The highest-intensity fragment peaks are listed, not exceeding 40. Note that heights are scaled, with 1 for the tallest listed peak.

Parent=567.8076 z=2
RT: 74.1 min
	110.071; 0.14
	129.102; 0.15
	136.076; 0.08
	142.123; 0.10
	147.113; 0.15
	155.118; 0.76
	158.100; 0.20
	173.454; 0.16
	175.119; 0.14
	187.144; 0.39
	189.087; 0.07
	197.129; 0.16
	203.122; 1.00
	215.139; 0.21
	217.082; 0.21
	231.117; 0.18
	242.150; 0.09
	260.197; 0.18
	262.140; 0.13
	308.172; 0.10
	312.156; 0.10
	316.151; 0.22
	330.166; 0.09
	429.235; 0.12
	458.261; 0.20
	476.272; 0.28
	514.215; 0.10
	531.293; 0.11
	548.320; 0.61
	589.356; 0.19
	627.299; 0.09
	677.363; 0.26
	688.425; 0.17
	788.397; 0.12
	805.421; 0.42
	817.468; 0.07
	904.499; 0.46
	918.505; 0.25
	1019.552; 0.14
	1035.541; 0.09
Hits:
- VMSEVISEIK (confident, 99%)
Molecular formula: C49H87N11O17S | Calculated mass: 1133.6002 Da | Precursor mass error: +0.4 ppm | Explained intensity: 42% | Backbone bonds with an ion: 8 of 9 | Observed mass: 1133.601 Da | Residues whose order the peaks leave open: S7-E8
Annotation:
147.113	y1
260.197	y2
476.272	y4
589.356	y5
688.425	y6
817.468	y7
904.499	y8
1035.541	y9
231.117	b2
129.102	y1-H2O
458.261	y4-H2O
203.122	a2
312.156	ISE-H2O internal
316.151	SEV internal
330.166	ISE internal
429.235	SEVI internal
Apparently also in the isolation window: ITIQEPYIR [z=2] - y1 175.119, b2 215.139, y4 548.320, y5 677.363, y6 805.421, y7 918.505, y8 1019.552

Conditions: This sample is of Fusobacterium nucleatum subsp. nucleatum ATCC 23726 origin. Sample conditions: strain: ATCC 23726; material: cells; genome: NZ_CP028109.1. Enzymatic digestion was performed using trypsin. The instrument in this experiment was Orbitrap Fusion; ions were fragmented by HCD.